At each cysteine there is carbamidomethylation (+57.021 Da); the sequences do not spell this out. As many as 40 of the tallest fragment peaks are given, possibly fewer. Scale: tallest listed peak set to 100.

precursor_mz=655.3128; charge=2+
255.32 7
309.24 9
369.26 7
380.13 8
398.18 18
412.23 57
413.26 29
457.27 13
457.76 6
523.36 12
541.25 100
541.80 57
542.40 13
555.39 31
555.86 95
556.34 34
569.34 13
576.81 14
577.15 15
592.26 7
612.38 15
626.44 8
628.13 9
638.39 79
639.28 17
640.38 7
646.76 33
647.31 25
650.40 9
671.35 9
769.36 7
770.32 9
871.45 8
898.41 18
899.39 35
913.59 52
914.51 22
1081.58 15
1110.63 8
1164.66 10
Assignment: AEPAAEAEEPPAK, probability 99%
Modified residues: none
Chemical formula: C56H88N14O22
Calculated monoisotopic mass: 1308.6198 Da
Precursor mass error: -6.6 ppm
Cleavages seen: 5 of 12
Taxon: Prymnesium parvum
Residues whose order the peaks leave open: A1-E2, P3-A4, A5-E6, A7-E8, P10-K13
Marked peaks:
255.32 7 n/a
309.24 9 n/a
369.26 7 b4
380.13 8 n/a
398.18 18 n/a
412.23 57 y4
413.26 29 n/a
457.27 13 n/a
457.76 6 n/a
523.36 12 y5-H2O
541.25 100 y5
541.80 57 n/a
542.40 13 n/a
555.39 31 y11^2
555.86 95 n/a
556.34 34 n/a
569.34 13 b6
576.81 14 n/a
577.15 15 n/a
592.26 7 n/a
612.38 15 a7
626.44 8 n/a
628.13 9 n/a
638.39 79 n/a
639.28 17 n/a
640.38 7 n/a
646.76 33 precursor-H2O^2
647.31 25 n/a
650.40 9 n/a
671.35 9 n/a
769.36 7 b8
770.32 9 n/a
871.45 8 n/a
898.41 18 b9
899.39 35 n/a
913.59 52 n/a
914.51 22 n/a
1081.58 15 n/a
1110.63 8 n/a
1164.66 10 n/a

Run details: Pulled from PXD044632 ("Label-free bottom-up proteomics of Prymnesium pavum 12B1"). Source organism: Prymnesium parvum. Experimental condition: strain: 12B1; material: lyophilized cell pellet; extract: tryptic peptides (urea/SDS lysate). The protein sample was treated with trypsin for digestion. The peptide ions were fragmented by CID; the mass spectrometer was Orbitrap Fusion. Fragments were measured at unit resolution, so match them within 0.5 m/z.